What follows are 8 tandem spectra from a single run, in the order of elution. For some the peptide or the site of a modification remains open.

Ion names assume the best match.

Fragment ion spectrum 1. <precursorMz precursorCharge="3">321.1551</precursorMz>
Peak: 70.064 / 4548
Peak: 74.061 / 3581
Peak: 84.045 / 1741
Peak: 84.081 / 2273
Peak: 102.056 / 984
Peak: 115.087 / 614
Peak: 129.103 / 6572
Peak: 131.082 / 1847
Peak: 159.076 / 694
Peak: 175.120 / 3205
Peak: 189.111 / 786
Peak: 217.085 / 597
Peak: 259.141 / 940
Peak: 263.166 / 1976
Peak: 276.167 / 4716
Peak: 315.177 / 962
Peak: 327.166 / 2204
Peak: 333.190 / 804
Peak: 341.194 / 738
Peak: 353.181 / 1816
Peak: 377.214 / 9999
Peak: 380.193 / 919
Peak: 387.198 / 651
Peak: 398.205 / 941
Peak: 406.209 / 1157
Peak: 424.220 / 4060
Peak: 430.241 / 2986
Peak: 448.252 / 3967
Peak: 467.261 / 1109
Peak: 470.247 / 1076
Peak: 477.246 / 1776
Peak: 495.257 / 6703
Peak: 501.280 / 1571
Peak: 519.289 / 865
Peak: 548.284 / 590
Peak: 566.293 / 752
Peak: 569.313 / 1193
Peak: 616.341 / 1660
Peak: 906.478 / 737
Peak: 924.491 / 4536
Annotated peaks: no ion series assigned
Suggested sequence: no reliable match
Neutral mass: 960.443 Da

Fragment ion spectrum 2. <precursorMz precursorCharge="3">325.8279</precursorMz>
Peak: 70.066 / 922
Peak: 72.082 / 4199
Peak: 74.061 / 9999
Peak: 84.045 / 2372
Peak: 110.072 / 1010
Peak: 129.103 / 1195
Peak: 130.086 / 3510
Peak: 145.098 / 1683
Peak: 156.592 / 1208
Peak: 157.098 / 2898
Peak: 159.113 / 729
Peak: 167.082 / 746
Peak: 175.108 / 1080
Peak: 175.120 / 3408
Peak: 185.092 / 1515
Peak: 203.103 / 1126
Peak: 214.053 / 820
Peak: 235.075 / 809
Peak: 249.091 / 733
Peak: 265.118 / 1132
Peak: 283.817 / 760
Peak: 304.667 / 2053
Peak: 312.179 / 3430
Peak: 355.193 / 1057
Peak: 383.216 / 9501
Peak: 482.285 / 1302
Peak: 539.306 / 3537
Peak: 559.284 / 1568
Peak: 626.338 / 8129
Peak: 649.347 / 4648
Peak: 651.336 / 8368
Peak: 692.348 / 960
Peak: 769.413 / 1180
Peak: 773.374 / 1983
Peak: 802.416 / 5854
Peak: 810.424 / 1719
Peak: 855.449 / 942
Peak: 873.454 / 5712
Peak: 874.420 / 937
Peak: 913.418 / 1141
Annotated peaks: y1 = 175.120, y2 = 312.179, y2++ = 156.592, y3 = 383.216, y4 = 482.285, y5 = 539.306, y6 = 626.338, y7 = 773.374, y8 = 874.420, b2 = 203.103, y6-H2O++ = 304.667, y8-CH4SO = 810.424, b2-H2O = 185.092, a1 = 74.061, a2 = 175.108, GV-CO internal = 129.103, GV internal = 157.098, M(ox)S internal = 235.075, TM(ox) internal = 249.091, Imm-V = 72.082, Imm-H = 110.072
Suggested sequence: TTM(ox)SGVAHR
Estimated probability: 0.99
Other contenders: nothing close
Modifications: oxidation on M3
Chemical formula: C38H66N14O14S
Bond coverage: 8 of 8
Neutral mass: 974.462 Da

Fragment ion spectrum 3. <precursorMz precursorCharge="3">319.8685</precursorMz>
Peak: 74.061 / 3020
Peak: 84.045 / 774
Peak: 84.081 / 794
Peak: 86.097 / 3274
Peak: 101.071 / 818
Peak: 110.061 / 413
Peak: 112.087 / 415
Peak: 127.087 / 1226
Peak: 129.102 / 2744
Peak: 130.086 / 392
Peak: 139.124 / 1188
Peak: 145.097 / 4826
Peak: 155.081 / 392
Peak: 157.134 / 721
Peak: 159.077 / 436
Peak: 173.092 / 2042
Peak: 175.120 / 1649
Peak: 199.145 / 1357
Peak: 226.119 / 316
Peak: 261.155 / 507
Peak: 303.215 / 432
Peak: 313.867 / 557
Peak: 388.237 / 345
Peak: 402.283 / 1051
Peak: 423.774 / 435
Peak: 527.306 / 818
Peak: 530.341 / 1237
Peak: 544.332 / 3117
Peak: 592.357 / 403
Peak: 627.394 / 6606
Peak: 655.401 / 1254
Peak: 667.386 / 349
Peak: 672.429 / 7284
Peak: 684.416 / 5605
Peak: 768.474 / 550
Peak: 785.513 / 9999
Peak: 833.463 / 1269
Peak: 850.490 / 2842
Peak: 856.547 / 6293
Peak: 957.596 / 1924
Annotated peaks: y1 = 175.120, y3 = 388.237, y5 = 544.332, y6 = 672.429, y7 = 785.513, y8 = 856.547, b2 = 173.092, y5-NH3 = 527.306, y6-NH3 = 655.401, b2-H2O = 155.081, a1 = 74.061, a2 = 145.097, p-H2O+++ = 313.867, p = 957.596, Imm-K-NH3 = 84.081, Imm-L/I = 86.097, Imm-R-NH3 = 112.087
Suggested sequence: TAIKGVGRR
Estimated probability: 0.90
Other contenders: nothing close
Modifications: none
Chemical formula: C40H76N16O11
Bond coverage: 6 of 8
Neutral mass: 956.584 Da

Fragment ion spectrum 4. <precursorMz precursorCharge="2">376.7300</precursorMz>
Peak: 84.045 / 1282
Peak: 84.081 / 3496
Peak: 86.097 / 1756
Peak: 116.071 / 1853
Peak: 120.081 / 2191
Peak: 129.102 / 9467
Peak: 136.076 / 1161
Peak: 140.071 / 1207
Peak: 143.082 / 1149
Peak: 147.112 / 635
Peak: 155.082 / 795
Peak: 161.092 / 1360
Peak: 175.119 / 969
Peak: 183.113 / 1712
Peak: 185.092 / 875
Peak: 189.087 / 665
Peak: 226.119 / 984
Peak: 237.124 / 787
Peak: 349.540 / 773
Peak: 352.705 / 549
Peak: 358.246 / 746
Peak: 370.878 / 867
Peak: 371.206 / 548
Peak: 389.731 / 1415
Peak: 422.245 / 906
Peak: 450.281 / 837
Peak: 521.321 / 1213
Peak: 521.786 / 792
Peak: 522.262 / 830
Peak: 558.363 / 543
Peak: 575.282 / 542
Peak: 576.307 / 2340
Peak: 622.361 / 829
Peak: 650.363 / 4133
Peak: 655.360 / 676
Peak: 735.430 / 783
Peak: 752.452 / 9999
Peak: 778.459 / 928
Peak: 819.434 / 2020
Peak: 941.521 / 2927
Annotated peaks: no ion series assigned
Suggested sequence: no confident match
Neutral mass: 751.445 Da
A peptide near this m/z would explain some peaks: STYKEAFRK, 3+, precursor 377.21. Ions: y1 = 147.112, b2 = 189.087, y3 = 450.281, y4 = 521.321, y5 = 650.363, y6 = 778.459, y7 = 941.521

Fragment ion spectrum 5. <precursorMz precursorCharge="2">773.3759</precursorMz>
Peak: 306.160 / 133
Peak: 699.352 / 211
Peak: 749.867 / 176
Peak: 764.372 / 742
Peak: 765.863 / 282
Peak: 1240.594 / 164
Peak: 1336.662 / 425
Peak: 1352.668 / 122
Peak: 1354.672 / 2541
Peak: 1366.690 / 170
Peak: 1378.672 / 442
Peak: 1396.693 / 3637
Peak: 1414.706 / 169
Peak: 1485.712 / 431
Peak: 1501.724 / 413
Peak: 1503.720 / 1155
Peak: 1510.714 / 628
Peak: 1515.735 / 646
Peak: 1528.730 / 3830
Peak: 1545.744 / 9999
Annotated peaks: y2 = 306.160, b11 = 1240.594, b12 = 1396.693, b12-H2O = 1378.672, p-H2O++ = 764.372, p = 1545.744
Suggested sequence: (ac)-STRSVSSSSYRRM
Estimated probability: 0.60
Other contenders: nothing close
Neutral mass: 1544.737 Da

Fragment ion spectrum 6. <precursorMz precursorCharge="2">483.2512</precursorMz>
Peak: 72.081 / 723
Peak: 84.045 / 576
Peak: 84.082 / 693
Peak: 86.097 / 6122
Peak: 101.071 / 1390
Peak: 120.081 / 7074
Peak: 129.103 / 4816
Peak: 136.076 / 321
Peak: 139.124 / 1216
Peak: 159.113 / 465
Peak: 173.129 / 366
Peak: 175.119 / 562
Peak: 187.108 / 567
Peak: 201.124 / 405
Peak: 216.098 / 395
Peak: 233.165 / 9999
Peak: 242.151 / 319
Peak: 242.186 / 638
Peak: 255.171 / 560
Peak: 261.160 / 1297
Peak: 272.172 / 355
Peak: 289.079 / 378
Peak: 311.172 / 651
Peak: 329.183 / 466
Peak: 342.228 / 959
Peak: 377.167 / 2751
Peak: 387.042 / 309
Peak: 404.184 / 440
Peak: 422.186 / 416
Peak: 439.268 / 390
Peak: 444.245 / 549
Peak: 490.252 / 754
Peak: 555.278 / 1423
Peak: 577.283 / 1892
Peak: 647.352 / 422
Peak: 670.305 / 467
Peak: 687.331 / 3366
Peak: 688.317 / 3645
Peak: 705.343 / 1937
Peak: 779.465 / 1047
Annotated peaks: y3 = 377.167, y4 = 490.252, y5 = 577.283, y6 = 705.343, b2 = 261.160, y6-H2O = 687.331, y6-NH3 = 688.317, a2 = 233.165, SL-CO internal = 173.129, SL internal = 201.124, QS internal = 216.098, IQ internal = 242.151, LK internal = 242.186, IQS-H2O internal = 311.172, IQS internal = 329.183, SLKD internal = 444.245, Imm-Q-NH3 = 84.045, Imm-K-NH3 = 84.082, Imm-L/I = 86.097, Imm-Q = 101.071, Imm-F = 120.081
Suggested sequence: FIQSLKDD
Estimated probability: 0.80
Other contenders: nothing close
Neutral mass: 964.488 Da

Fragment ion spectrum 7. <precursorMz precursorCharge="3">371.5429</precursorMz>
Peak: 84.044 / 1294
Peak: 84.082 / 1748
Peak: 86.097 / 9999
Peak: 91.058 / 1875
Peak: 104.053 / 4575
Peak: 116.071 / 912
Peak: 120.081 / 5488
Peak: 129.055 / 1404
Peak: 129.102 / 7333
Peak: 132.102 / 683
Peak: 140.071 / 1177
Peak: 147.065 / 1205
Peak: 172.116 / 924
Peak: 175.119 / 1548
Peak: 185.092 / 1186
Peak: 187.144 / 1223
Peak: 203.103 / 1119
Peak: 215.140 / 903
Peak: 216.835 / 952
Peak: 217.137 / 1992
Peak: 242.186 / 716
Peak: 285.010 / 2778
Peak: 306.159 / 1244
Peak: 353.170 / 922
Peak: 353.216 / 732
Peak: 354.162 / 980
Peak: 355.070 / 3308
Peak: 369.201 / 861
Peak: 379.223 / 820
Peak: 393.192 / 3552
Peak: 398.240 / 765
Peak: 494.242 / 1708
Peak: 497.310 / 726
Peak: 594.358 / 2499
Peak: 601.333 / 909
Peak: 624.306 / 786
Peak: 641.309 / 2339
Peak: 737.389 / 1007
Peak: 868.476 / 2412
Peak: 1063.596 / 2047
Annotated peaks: no ion series assigned
Suggested sequence: no confident match
Neutral mass: 1111.607 Da

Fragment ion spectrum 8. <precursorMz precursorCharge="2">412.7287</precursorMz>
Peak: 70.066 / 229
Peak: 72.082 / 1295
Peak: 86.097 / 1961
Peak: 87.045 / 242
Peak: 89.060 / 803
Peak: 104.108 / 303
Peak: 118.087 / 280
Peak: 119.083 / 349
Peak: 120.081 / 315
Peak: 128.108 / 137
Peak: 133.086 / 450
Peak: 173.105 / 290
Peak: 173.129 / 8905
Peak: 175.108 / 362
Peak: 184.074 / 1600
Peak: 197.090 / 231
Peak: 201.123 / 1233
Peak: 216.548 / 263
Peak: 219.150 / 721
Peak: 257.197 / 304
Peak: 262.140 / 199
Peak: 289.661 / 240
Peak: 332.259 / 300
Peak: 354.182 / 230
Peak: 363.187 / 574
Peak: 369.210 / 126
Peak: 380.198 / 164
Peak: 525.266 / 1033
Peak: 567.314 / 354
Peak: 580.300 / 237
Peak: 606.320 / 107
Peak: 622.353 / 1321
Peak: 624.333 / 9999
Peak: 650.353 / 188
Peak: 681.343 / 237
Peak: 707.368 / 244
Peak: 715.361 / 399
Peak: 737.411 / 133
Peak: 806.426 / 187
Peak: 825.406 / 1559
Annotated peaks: no ion series assigned
Suggested sequence: none found
Neutral mass: 823.443 Da

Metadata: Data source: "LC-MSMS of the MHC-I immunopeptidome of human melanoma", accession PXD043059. Taxonomy: Homo sapiens. Sample conditions: extract: MHC class I immunoprecipitated peptides. Digestion enzyme: none used. Source instrument: orbitrap.